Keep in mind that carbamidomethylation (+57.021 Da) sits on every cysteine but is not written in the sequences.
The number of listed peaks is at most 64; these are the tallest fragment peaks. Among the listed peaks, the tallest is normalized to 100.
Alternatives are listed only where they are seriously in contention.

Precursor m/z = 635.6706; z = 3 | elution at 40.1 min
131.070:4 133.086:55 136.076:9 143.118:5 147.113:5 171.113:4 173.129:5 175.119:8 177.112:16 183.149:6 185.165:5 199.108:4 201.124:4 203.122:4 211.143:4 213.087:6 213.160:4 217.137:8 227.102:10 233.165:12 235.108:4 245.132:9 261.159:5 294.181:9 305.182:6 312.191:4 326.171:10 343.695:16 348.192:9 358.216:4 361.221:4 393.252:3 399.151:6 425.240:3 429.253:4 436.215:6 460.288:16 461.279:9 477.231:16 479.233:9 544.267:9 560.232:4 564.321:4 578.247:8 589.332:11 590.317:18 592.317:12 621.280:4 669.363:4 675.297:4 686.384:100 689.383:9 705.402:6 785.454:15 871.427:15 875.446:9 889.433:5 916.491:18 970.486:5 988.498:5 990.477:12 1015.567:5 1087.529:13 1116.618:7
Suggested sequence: MLIYAILPDGEVIGDSAK, almost certain
Modifications: none | Molecular formula: C86H141N19O27S | Theoretical neutral mass: 1903.9965 Da | Bonds covered: 12 of 17 | Precursor neutral mass: 1903.990 Da | Residues the ladder does not order: M1-L2, Y4-A5, G10-E11, G14-D15, S16-A17
Marked peaks: 590.317 -> y6, 477.231 -> y5, 1087.529 -> y11, 592.317 -> b5, 990.477 -> y10, 326.171 -> int. LPD, 245.132 -> b2, 689.383 -> y7, 544.267 -> y11++, 461.279 -> int. LIYA, 875.446 -> y9, 348.192 -> int. IYA, 136.076 -> Imm-Y, 217.137 -> a2, 399.151 -> int. PDGE, 705.402 -> b6, 305.182 -> y3, 147.113 -> y1, 201.124 -> y2-NH3, 358.216 -> b3, 564.321 -> a5
Apparently also in the isolation window: LFDSDPITVMVPEVVSR, 3+, precursor 635.33. Ions: 175.119 -> y1, 261.159 -> b2, 361.221 -> y3, 460.288 -> y4, 578.247 -> b5, 589.332 -> y5, 675.297 -> b6, 686.384 -> y6, 785.454 -> y7, 889.433 -> b8, 916.491 -> y8, 988.498 -> b9, 1015.567 -> y9

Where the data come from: Origin (species): Ursus arctos arctos. Experimental condition: material: blood plasma (EDTA); extract: 50K MWCO filter permeate. Enzyme: trypsin. The instrument was Q Exactive HF, and the fragmentation method was HCD.